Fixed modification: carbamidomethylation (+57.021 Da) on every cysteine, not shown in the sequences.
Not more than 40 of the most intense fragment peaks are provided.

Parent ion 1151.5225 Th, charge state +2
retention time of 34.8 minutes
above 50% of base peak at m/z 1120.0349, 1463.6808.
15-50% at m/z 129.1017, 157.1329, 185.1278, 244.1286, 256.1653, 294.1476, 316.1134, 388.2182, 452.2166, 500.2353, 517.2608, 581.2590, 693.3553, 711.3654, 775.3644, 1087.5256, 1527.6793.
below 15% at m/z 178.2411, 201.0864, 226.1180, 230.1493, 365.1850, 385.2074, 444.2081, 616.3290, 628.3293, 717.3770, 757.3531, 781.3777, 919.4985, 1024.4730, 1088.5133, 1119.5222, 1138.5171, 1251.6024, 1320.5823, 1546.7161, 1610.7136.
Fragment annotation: 1463.6808 [y13-CH4SO], 129.1017 [y1-H2O], 711.3654 [b7-CH4SO], 185.1278 [b2], 1527.6793 [y13], 452.2166 [y4], 256.1653 [b3], 294.1476 [y2], 775.3644 [b7], 157.1329 [a2], 316.1134 [int AED], 517.2608 [y5-CH4SO], 388.2182 [y4-CH4SO], 581.2590 [y5], 500.2353 [b5], 628.3293 [b6], 1119.5222 [precursor-CH4SO^2], 230.1493 [y2-CH4SO], 757.3531 [b7-H2O], 365.1850 [y3], 385.2074 [b4], 1024.4730 [y9-CH4SO], 616.3290 [y6-CH4SO], 444.2081 [int AEDK], 717.3770 [y7-CH4SO], 1251.6024 [y11-CH4SO], 781.3777 [y7], 1610.7136 [y14-CH4SO], 1138.5171 [y10-CH4SO]
Ranking:
#1 AIAEDKM[Oxidation]PDLNCFTVESAM[Oxidation]K (prob. 99%)
Chemical formula: C96H156N24O35S3 | Precursor error: -1.0 ppm | Share of listed intensity explained: 70% | Bond coverage: 11 of 19

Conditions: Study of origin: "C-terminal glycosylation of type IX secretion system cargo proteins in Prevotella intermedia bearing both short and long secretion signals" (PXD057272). The sample derives from Prevotella intermedia ATCC 25611 = DSM 20706. Experimental condition: strain: ATCC 25611; medium: brain-heart infusion and tryptic soy broth with hemin, vitamin K and cysteine; time: 24 h growth. Digested with trypsin. The instrument in this experiment was Orbitrap Fusion Lumos.